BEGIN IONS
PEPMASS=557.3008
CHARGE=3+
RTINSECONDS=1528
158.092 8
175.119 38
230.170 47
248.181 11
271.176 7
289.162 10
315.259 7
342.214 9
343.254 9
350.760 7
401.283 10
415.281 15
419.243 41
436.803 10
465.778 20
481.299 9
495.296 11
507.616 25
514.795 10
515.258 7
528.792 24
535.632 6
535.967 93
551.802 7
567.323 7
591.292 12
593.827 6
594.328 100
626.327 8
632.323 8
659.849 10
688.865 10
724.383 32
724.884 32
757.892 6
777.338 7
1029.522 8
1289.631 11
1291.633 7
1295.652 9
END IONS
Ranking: {"(+229.16)-LK(+229.16)EC(+57.02)M(+15.99)DMLR": "99%"}
PTMs: a TMT 6/10/11-plex tag on the N-terminus, a TMT 6/10/11-plex tag on K2, carbamidomethylation on C4 and oxidation on M5
Calculated monoisotopic mass: 1668.8767 Da
Mass error: +2.3 ppm
Intensity explained: 42%
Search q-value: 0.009
Organism: Rattus norvegicus
Residues whose order the peaks leave open: M5-D6, M7-L8
Fragment assignments: y1-NH3 158.092, y1 175.119, tag ion 230.170, y2-NH3 271.176, a1 315.259, b1 343.254, b2++ 350.760, b3++ 415.281, y3 419.243, b4++ 495.296, prec-CH4SO+++ 535.967, b6++ 626.327, y6-CH4SO 777.338

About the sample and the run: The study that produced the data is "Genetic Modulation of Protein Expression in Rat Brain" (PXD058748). Sample from Rattus norvegicus. The sample was digested using trypsin. Mass spectrometer: Orbitrap Fusion. Fragmentation method: HCD.